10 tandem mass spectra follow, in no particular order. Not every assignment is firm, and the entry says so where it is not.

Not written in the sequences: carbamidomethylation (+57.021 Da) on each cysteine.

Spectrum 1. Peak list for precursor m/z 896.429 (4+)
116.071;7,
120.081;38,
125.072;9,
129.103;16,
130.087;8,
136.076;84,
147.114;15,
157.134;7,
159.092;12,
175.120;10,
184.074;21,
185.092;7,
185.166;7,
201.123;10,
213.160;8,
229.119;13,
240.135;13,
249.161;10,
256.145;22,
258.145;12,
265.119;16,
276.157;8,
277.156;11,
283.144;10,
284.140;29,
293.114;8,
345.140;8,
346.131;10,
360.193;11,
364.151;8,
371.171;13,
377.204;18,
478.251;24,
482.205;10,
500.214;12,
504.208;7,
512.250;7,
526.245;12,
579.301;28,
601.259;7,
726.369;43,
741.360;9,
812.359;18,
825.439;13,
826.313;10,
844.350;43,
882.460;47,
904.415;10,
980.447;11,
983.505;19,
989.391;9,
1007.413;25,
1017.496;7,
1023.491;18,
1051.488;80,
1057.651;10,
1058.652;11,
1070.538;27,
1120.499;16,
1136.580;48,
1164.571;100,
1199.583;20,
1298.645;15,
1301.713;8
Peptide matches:
- FYTERDPAAIPWSETGADYIVESTGVFTTTEK at M+1 (very high, 99%)
Modified residues: none; Share of listed intensity explained: 77%
Ions assigned:
116.071;7 "?",
120.081;38 "imm F",
125.072;9 "?",
129.103;16 "y1-H2O",
130.087;8 "y1-NH3",
136.076;84 "imm Y",
147.114;15 "y1",
157.134;7 "?",
159.092;12 "imm W",
175.120;10 "?",
184.074;21 "?",
185.092;7 "?",
185.166;7 "int(IV-CO)",
201.123;10 "int(VE-CO)",
213.160;8 "int(IV)",
229.119;13 "int(VE)",
240.135;13 "int(PAA)",
249.161;10 "int(YI-CO)",
256.145;22 "int(PW-CO)",
258.145;12 "y2-H2O",
265.119;16 "int(YT)",
276.157;8 "y2",
277.156;11 "int(YI)",
283.144;10 "a2",
284.140;29 "int(PW)",
293.114;8 "?",
345.140;8 "int(TGAD)",
346.131;10 "?",
360.193;11 "?",
364.151;8 "?",
371.171;13 "int(PWS)",
377.204;18 "y3",
478.251;24 "y4",
482.205;10 "?",
500.214;12 "int(PWSE)",
504.208;7 "int(WSET)",
512.250;7 "?",
526.245;12 "b9^2",
579.301;28 "y5",
601.259;7 "int(PWSET)",
726.369;43 "y6",
741.360;9 "?",
812.359;18 "b6",
825.439;13 "y7",
826.313;10 "?",
844.350;43 "?",
882.460;47 "y8",
904.415;10 "?",
980.447;11 "b8",
983.505;19 "y9",
989.391;9 "?",
1007.413;25 "?",
1017.496;7 "?",
1023.491;18 "a9",
1051.488;80 "b9",
1057.651;10 "?",
1058.652;11 "?",
1070.538;27 "y10",
1120.499;16 "?",
1136.580;48 "a10",
1164.571;100 "b10",
1199.583;20 "y11",
1298.645;15 "y12",
1301.713;8 "?"

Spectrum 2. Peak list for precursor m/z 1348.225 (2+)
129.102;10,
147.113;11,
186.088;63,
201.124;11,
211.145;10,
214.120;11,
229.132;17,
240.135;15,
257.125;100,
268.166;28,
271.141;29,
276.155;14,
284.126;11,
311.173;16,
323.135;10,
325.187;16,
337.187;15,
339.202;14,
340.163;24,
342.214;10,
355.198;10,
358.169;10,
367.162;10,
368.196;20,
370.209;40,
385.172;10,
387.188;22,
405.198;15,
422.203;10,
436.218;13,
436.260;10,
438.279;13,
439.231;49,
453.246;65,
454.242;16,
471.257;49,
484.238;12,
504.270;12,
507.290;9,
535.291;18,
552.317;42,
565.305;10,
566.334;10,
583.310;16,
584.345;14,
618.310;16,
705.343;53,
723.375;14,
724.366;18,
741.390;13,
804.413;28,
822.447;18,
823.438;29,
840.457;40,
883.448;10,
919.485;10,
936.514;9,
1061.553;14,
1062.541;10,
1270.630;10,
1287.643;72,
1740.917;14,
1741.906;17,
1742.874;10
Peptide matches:
- NAALTVGNVLPLGSVPEGTVVSNVEEK at M+2 (very high, 99%)
Modified residues: none; Share of listed intensity explained: 73%
Ions assigned:
129.102;10 "y1-H2O",
147.113;11 "y1",
186.088;63 "b2",
201.124;11 "int(TV)",
211.145;10 "int(LP)",
214.120;11 "int(NV)",
229.132;17 "a3",
240.135;15 "?",
257.125;100 "b3",
268.166;28 "int(PLG)",
271.141;29 "int(VGN)",
276.155;14 "y2",
284.126;11 "int(PEG)",
311.173;16 "?",
323.135;10 "?",
325.187;16 "?",
337.187;15 "?",
339.202;14 "?",
340.163;24 "?",
342.214;10 "a4",
355.198;10 "int(PLGS)",
358.169;10 "?",
367.162;10 "?",
368.196;20 "?",
370.209;40 "b4",
385.172;10 "int(PEGT)",
387.188;22 "y3-H2O",
405.198;15 "y3",
422.203;10 "?",
436.218;13 "?",
436.260;10 "?",
438.279;13 "?",
439.231;49 "?",
453.246;65 "b5-H2O",
454.242;16 "?",
471.257;49 "b5",
484.238;12 "int(PEGTV)",
504.270;12 "y4",
507.290;9 "?",
535.291;18 "?",
552.317;42 "b6-H2O",
565.305;10 "?",
566.334;10 "?",
583.310;16 "int(PEGTVV)",
584.345;14 "?",
618.310;16 "y5",
705.343;53 "y6",
723.375;14 "b8-H2O",
724.366;18 "b8-NH3",
741.390;13 "b8",
804.413;28 "y7",
822.447;18 "b9-H2O",
823.438;29 "b9-NH3",
840.457;40 "b9",
883.448;10 "?",
919.485;10 "?",
936.514;9 "b10-NH3",
1061.553;14 "y10",
1062.541;10 "?",
1270.630;10 "y12-NH3",
1287.643;72 "y12",
1740.917;14 "y17",
1741.906;17 "y17+i",
1742.874;10 "?"

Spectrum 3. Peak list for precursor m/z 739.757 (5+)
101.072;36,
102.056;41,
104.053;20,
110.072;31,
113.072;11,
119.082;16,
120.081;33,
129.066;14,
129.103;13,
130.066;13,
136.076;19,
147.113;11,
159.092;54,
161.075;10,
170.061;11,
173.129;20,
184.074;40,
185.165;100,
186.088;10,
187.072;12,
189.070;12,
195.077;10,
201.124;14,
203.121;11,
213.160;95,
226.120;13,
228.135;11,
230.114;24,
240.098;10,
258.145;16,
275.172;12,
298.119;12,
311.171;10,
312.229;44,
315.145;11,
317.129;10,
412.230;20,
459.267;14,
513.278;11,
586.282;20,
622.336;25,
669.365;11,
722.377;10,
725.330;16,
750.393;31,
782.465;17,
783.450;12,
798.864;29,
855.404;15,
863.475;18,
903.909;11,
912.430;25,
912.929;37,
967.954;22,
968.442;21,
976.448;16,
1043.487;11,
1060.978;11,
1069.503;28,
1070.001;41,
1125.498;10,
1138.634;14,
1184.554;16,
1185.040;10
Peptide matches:
- VIVLNNEEQGMVTQWQNLFYDDRYSHTHQK at M+2 (low, 50%)
- VIVLNNEEQGMVTQ(+0.98)WQNLFYDDRYSHTHQK at M+1 (very low, 10%)
- VIVLNN(+0.98)EEQGMVTQWQNLFYDDRYSHTHQK at M+1 (very low, 10%)
- VIVLN(+0.98)NEEQGMVTQWQNLFYDDRYSHTHQK at M+1 (very low, 10%)
A deamidated peptide is hard to tell from a heavier isotope of the unmodified one.
Ions assigned (best match):
101.072;36 "imm Q",
102.056;41 "imm E",
104.053;20 "imm M",
110.072;31 "imm H",
113.072;11 "?",
119.082;16 "?",
120.081;33 "imm F",
129.066;14 "?",
129.103;13 "y1-H2O",
130.066;13 "?",
136.076;19 "imm Y",
147.113;11 "y1",
159.092;54 "imm W",
161.075;10 "int(GM-CO)",
170.061;11 "?",
173.129;20 "int(VT-CO)",
184.074;40 "?",
185.165;100 "a2",
186.088;10 "int(QG)",
187.072;12 "?",
189.070;12 "int(GM)",
195.077;10 "?",
201.124;14 "int(VT)",
203.121;11 "?",
213.160;95 "b2",
226.120;13 "?",
228.135;11 "int(LN)",
230.114;24 "int(TQ)",
240.098;10 "?",
258.145;16 "y2-NH3",
275.172;12 "y2",
298.119;12 "?",
311.171;10 "?",
312.229;44 "b3",
315.145;11 "int(QW)",
317.129;10 "int(QGM)",
412.230;20 "y3",
459.267;14 "?",
513.278;11 "y4",
586.282;20 "y9^2",
622.336;25 "?",
669.365;11 "?",
722.377;10 "?",
725.330;16 "y11^2",
750.393;31 "?",
782.465;17 "?",
783.450;12 "?",
798.864;29 "y12^2",
855.404;15 "y13^2",
863.475;18 "?",
903.909;11 "y14-NH3^2",
912.430;25 "y14^2",
912.929;37 "y14^2+i",
967.954;22 "y15-NH3^2",
968.442;21 "?",
976.448;16 "y15^2",
1043.487;11 "?",
1060.978;11 "y16-NH3^2",
1069.503;28 "y16^2",
1070.001;41 "y16^2+i",
1125.498;10 "?",
1138.634;14 "?",
1184.554;16 "?",
1185.040;10 "?"

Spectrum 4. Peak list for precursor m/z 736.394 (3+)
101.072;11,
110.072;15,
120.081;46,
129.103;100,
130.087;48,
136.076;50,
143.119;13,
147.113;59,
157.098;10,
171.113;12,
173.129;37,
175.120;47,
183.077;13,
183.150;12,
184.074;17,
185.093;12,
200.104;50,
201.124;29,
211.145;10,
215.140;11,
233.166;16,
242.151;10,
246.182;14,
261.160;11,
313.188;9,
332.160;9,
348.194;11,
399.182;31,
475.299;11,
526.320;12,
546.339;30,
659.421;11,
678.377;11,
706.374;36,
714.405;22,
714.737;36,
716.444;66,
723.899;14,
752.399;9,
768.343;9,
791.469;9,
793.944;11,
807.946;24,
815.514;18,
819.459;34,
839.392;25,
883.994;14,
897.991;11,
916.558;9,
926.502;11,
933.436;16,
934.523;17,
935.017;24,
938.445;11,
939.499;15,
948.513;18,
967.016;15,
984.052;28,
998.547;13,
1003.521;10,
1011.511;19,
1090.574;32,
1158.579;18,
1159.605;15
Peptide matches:
- KYYSIYDLGADTVGIATAKR at M+2 (high, 90%)
Modified residues: none; Share of listed intensity explained: 18%
Ions assigned:
101.072;11 "?",
110.072;15 "?",
120.081;46 "?",
129.103;100 "?",
130.087;48 "?",
136.076;50 "imm Y",
143.119;13 "?",
147.113;59 "?",
157.098;10 "?",
171.113;12 "?",
173.129;37 "?",
175.120;47 "y1",
183.077;13 "?",
183.150;12 "?",
184.074;17 "?",
185.093;12 "?",
200.104;50 "?",
201.124;29 "?",
211.145;10 "?",
215.140;11 "?",
233.166;16 "?",
242.151;10 "?",
246.182;14 "?",
261.160;11 "?",
313.188;9 "?",
332.160;9 "?",
348.194;11 "?",
399.182;31 "?",
475.299;11 "y4",
526.320;12 "?",
546.339;30 "y5",
659.421;11 "y6",
678.377;11 "?",
706.374;36 "?",
714.405;22 "?",
714.737;36 "?",
716.444;66 "y7",
723.899;14 "?",
752.399;9 "?",
768.343;9 "?",
791.469;9 "?",
793.944;11 "?",
807.946;24 "?",
815.514;18 "y8",
819.459;34 "?",
839.392;25 "?",
883.994;14 "?",
897.991;11 "?",
916.558;9 "y9",
926.502;11 "?",
933.436;16 "b7",
934.523;17 "?",
935.017;24 "?",
938.445;11 "?",
939.499;15 "?",
948.513;18 "?",
967.016;15 "?",
984.052;28 "?",
998.547;13 "?",
1003.521;10 "?",
1011.511;19 "?",
1090.574;32 "?",
1158.579;18 "?",
1159.605;15 "?"

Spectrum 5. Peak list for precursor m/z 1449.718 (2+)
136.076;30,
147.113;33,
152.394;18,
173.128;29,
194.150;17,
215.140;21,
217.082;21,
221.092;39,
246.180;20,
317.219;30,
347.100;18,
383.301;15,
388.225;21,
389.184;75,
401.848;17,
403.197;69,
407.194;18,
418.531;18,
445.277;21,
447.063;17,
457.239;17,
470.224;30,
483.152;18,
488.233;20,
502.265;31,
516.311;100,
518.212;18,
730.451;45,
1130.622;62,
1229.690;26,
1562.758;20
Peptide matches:
- YGVSITDACIGWEDTVATLDTLAQAVK at M+1 (high, 90%)
Modified residues: only the fixed ones; Share of listed intensity explained: 63%
Ions assigned:
136.076;30 "imm Y",
147.113;33 "y1",
152.394;18 "?",
173.128;29 "?",
194.150;17 "?",
215.140;21 "int(IT)",
217.082;21 "int(TD)",
221.092;39 "b2",
246.180;20 "y2",
317.219;30 "y3",
347.100;18 "int(DAC)",
383.301;15 "?",
388.225;21 "?",
389.184;75 "b4-H2O",
401.848;17 "?",
403.197;69 "?",
407.194;18 "b4",
418.531;18 "?",
445.277;21 "y4",
447.063;17 "?",
457.239;17 "?",
470.224;30 "?",
483.152;18 "?",
488.233;20 "?",
502.265;31 "b5-H2O",
516.311;100 "y5",
518.212;18 "?",
730.451;45 "y7",
1130.622;62 "y11",
1229.690;26 "y12",
1562.758;20 "?"

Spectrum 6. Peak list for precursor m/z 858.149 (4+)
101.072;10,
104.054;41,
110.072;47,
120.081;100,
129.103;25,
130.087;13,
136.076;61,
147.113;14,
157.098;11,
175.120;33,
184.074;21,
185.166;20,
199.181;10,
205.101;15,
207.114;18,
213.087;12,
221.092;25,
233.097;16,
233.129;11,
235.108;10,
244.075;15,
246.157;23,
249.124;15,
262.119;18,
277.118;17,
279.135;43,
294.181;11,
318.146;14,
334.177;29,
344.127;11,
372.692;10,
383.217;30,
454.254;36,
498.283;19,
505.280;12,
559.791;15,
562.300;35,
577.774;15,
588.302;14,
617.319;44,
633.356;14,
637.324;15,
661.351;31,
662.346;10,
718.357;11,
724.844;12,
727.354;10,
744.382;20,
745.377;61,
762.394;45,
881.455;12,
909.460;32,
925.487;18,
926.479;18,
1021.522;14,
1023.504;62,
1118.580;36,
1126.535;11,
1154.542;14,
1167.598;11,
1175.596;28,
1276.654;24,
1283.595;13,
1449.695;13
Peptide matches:
- RINNYTFNMETMTSFEGDTGPYLQYAHAR at M+2 (very high, 99%)
Modified residues: none; Share of listed intensity explained: 69%
Ions assigned:
101.072;10 "imm Q",
104.054;41 "imm M",
110.072;47 "imm H",
120.081;100 "imm F",
129.103;25 "?",
130.087;13 "?",
136.076;61 "imm Y",
147.113;14 "?",
157.098;11 "?",
175.120;33 "y1",
184.074;21 "?",
185.166;20 "?",
199.181;10 "?",
205.101;15 "int(TM-CO)",
207.114;18 "int(SF-CO)",
213.087;12 "?",
221.092;25 "?",
233.097;16 "int(TM)",
233.129;11 "?",
235.108;10 "int(SF)",
244.075;15 "?",
246.157;23 "y2",
249.124;15 "int(TF)",
262.119;18 "int(FN)",
277.118;17 "int(FE)",
279.135;43 "?",
294.181;11 "?",
318.146;14 "int(GPY)",
334.177;29 "?",
344.127;11 "?",
372.692;10 "b6-H2O^2",
383.217;30 "y3",
454.254;36 "y4",
498.283;19 "b4",
505.280;12 "?",
559.791;15 "y9^2",
562.300;35 "?",
577.774;15 "b9^2",
588.302;14 "y10^2",
617.319;44 "y5",
633.356;14 "?",
637.324;15 "?",
661.351;31 "b5",
662.346;10 "?",
718.357;11 "?",
724.844;12 "y13^2",
727.354;10 "?",
744.382;20 "b6-H2O",
745.377;61 "y6",
762.394;45 "b6",
881.455;12 "?",
909.460;32 "b7",
925.487;18 "?",
926.479;18 "?",
1021.522;14 "y8",
1023.504;62 "b8",
1118.580;36 "y9",
1126.535;11 "?",
1154.542;14 "b9",
1167.598;11 "?",
1175.596;28 "y10",
1276.654;24 "y11",
1283.595;13 "b10",
1449.695;13 "?"

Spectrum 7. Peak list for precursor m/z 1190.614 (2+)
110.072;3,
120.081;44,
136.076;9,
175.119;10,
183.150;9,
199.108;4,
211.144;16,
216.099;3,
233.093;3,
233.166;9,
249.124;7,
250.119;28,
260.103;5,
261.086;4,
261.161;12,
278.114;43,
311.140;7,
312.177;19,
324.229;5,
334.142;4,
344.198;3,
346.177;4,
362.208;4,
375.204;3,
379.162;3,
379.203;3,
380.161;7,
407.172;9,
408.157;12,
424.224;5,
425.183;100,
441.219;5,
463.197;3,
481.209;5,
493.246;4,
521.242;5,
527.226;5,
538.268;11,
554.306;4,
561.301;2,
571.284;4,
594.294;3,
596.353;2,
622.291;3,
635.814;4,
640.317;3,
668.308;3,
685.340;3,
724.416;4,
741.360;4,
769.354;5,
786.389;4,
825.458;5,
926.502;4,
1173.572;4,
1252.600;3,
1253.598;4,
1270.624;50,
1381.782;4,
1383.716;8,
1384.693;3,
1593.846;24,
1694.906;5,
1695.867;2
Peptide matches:
- NYFLFTPLLPSCTTGLIEHR at M+1 (very high, 99%)
Modified residues: only the fixed ones; Share of listed intensity explained: 88%
Ions assigned:
110.072;3 "imm H",
120.081;44 "imm F",
136.076;9 "imm Y",
175.119;10 "y1",
183.150;9 "int(PL-CO)",
199.108;4 "int(TP)",
211.144;16 "int(PL)",
216.099;3 "?",
233.093;3 "?",
233.166;9 "int(FL-CO)",
249.124;7 "int(FT)",
250.119;28 "a2",
260.103;5 "b2-H2O",
261.086;4 "b2-NH3",
261.161;12 "int(FL)",
278.114;43 "b2",
311.140;7 "int(YF)",
312.177;19 "y2",
324.229;5 "int(PLL)",
334.142;4 "?",
344.198;3 "int(LFT-H2O)",
346.177;4 "int(FTP)",
362.208;4 "int(LFT)",
375.204;3 "?",
379.162;3 "?",
379.203;3 "?",
380.161;7 "?",
407.172;9 "b3-H2O",
408.157;12 "b3-NH3",
424.224;5 "int(YFL)",
425.183;100 "b3",
441.219;5 "y3",
463.197;3 "?",
481.209;5 "?",
493.246;4 "?",
521.242;5 "b4-NH3",
527.226;5 "?",
538.268;11 "b4",
554.306;4 "y4",
561.301;2 "?",
571.284;4 "?",
594.294;3 "?",
596.353;2 "?",
622.291;3 "?",
635.814;4 "y11^2",
640.317;3 "?",
668.308;3 "b5-NH3",
685.340;3 "b5",
724.416;4 "y6",
741.360;4 "?",
769.354;5 "b6-NH3",
786.389;4 "b6",
825.458;5 "y7",
926.502;4 "y8",
1173.572;4 "y10",
1252.600;3 "y11-H2O",
1253.598;4 "y11-NH3",
1270.624;50 "y11",
1381.782;4 "?",
1383.716;8 "y12",
1384.693;3 "?",
1593.846;24 "y14",
1694.906;5 "y15",
1695.867;2 "?"

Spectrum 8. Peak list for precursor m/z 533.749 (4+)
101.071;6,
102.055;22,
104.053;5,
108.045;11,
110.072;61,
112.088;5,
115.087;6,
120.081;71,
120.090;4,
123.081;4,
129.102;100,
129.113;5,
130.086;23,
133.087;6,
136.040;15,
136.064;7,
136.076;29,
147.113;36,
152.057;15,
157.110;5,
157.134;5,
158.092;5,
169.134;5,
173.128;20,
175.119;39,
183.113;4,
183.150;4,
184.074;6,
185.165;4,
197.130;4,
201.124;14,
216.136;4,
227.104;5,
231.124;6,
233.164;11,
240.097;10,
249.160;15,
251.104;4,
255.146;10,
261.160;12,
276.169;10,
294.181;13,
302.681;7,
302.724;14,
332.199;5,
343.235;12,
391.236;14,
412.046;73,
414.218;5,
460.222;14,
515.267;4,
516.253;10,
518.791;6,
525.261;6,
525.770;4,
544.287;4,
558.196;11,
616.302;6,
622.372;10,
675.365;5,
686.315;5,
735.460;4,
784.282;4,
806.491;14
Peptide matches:
- KFS(+79.97)DPEVQADMKHFPFK at M+1 (very high, 99%)
Modified residues: phosphorylation on S3; Share of listed intensity explained: 48%
Ions assigned:
101.071;6 "imm Q",
102.055;22 "imm E",
104.053;5 "imm M",
108.045;11 "?",
110.072;61 "imm H",
112.088;5 "?",
115.087;6 "?",
120.081;71 "imm F",
120.090;4 "?",
123.081;4 "?",
129.102;100 "y1-H2O",
129.113;5 "?",
130.086;23 "y1-NH3",
133.087;6 "?",
136.040;15 "?",
136.064;7 "?",
136.076;29 "?",
147.113;36 "y1",
152.057;15 "?",
157.110;5 "?",
157.134;5 "?",
158.092;5 "?",
169.134;5 "?",
173.128;20 "?",
175.119;39 "?",
183.113;4 "?",
183.150;4 "?",
184.074;6 "?",
185.165;4 "?",
197.130;4 "?",
201.124;14 "?",
216.136;4 "?",
227.104;5 "?",
231.124;6 "?",
233.164;11 "?",
240.097;10 "?",
249.160;15 "?",
251.104;4 "?",
255.146;10 "?",
261.160;12 "?",
276.169;10 "b2",
294.181;13 "y2",
302.681;7 "?",
302.724;14 "?",
332.199;5 "?",
343.235;12 "?",
391.236;14 "y3",
412.046;73 "?",
414.218;5 "?",
460.222;14 "b4-H3PO4",
515.267;4 "?",
516.253;10 "y8-H2O^2",
518.791;6 "?",
525.261;6 "y8^2",
525.770;4 "?",
544.287;4 "?",
558.196;11 "b4",
616.302;6 "y10-NH3^2",
622.372;10 "?",
675.365;5 "y5",
686.315;5 "b6-H3PO4",
735.460;4 "?",
784.282;4 "b6",
806.491;14 "?"

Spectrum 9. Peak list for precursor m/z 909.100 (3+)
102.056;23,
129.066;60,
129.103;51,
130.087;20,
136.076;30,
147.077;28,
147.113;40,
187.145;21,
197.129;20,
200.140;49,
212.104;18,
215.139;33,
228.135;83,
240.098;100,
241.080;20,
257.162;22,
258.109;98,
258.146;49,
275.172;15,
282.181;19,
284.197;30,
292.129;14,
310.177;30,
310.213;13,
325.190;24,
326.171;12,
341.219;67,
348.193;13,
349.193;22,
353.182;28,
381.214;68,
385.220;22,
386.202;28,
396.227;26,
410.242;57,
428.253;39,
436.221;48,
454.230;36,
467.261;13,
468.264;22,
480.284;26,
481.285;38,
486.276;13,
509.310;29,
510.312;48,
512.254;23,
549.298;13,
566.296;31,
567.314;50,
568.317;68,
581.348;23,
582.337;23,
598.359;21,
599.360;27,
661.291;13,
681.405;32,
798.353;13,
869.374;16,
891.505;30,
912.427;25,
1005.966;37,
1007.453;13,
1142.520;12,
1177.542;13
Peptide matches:
- EQLTLEPYERDHAMVSCVYQQK at M+1 (high, 90%)
Modified residues: only the fixed ones; Share of listed intensity explained: 41%
Ions assigned:
102.056;23 "a1",
129.066;60 "?",
129.103;51 "y1-H2O",
130.087;20 "y1-NH3",
136.076;30 "imm Y",
147.077;28 "?",
147.113;40 "y1",
187.145;21 "?",
197.129;20 "?",
200.140;49 "?",
212.104;18 "?",
215.139;33 "?",
228.135;83 "?",
240.098;100 "b2-H2O",
241.080;20 "b2-NH3",
257.162;22 "y2-H2O",
258.109;98 "b2",
258.146;49 "y2-NH3",
275.172;15 "y2",
282.181;19 "?",
284.197;30 "?",
292.129;14 "?",
310.177;30 "?",
310.213;13 "?",
325.190;24 "?",
326.171;12 "?",
341.219;67 "?",
348.193;13 "?",
349.193;22 "?",
353.182;28 "b3-H2O",
381.214;68 "?",
385.220;22 "y3-H2O",
386.202;28 "y3-NH3",
396.227;26 "?",
410.242;57 "?",
428.253;39 "?",
436.221;48 "?",
454.230;36 "b4-H2O",
467.261;13 "?",
468.264;22 "?",
480.284;26 "?",
481.285;38 "?",
486.276;13 "?",
509.310;29 "?",
510.312;48 "?",
512.254;23 "?",
549.298;13 "?",
566.296;31 "y4",
567.314;50 "b5-H2O",
568.317;68 "b5-H2O+i",
581.348;23 "?",
582.337;23 "?",
598.359;21 "?",
599.360;27 "?",
661.291;13 "int(PYERD)",
681.405;32 "?",
798.353;13 "int(PYERDH)",
869.374;16 "?",
891.505;30 "?",
912.427;25 "y7",
1005.966;37 "y16^2",
1007.453;13 "?",
1142.520;12 "?",
1177.542;13 "y19^2"

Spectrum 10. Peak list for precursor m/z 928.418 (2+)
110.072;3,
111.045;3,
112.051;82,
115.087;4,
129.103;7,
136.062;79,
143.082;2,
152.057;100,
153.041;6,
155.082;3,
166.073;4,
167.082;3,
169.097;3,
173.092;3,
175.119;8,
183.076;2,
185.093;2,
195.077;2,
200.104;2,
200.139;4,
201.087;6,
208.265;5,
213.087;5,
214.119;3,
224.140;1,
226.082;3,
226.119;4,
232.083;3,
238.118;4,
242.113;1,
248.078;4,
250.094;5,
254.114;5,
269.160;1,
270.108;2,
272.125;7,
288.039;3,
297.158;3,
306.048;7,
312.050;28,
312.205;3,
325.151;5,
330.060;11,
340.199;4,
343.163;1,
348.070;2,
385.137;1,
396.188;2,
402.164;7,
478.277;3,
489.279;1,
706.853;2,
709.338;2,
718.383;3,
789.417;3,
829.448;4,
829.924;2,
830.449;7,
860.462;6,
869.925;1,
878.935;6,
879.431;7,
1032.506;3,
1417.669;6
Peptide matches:
- KAS(+79.97)APSSNGDAATGANISR at M+1 (high, 90%)
Modified residues: phosphorylation on S3; Share of listed intensity explained: 11%
Ions assigned:
110.072;3 "?",
111.045;3 "?",
112.051;82 "?",
115.087;4 "?",
129.103;7 "?",
136.062;79 "?",
143.082;2 "?",
152.057;100 "?",
153.041;6 "?",
155.082;3 "?",
166.073;4 "?",
167.082;3 "?",
169.097;3 "?",
173.092;3 "?",
175.119;8 "y1",
183.076;2 "?",
185.093;2 "?",
195.077;2 "?",
200.104;2 "?",
200.139;4 "b2",
201.087;6 "?",
208.265;5 "?",
213.087;5 "?",
214.119;3 "?",
224.140;1 "?",
226.082;3 "?",
226.119;4 "?",
232.083;3 "?",
238.118;4 "?",
242.113;1 "?",
248.078;4 "?",
250.094;5 "?",
254.114;5 "?",
269.160;1 "b3-H3PO4",
270.108;2 "?",
272.125;7 "?",
288.039;3 "?",
297.158;3 "?",
306.048;7 "?",
312.050;28 "?",
312.205;3 "?",
325.151;5 "?",
330.060;11 "?",
340.199;4 "b4-H3PO4",
343.163;1 "?",
348.070;2 "?",
385.137;1 "?",
396.188;2 "?",
402.164;7 "?",
478.277;3 "?",
489.279;1 "y4",
706.853;2 "?",
709.338;2 "y15^2",
718.383;3 "y7",
789.417;3 "y8",
829.448;4 "?",
829.924;2 "?",
830.449;7 "?",
860.462;6 "y9",
869.925;1 "?",
878.935;6 "precursor-H3PO4^2",
879.431;7 "precursor-H3PO4^2+i",
1032.506;3 "y11",
1417.669;6 "y15"

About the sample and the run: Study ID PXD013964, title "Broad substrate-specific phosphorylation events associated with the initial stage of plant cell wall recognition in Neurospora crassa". Source species: Neurospora crassa. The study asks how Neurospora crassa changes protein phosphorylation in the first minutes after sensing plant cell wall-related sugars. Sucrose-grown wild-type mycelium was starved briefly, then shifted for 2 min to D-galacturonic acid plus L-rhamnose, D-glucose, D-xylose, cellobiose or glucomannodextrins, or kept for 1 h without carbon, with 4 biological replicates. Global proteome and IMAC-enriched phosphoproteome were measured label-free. Digestion: trypsin. Note that the instrument was Q Exactive.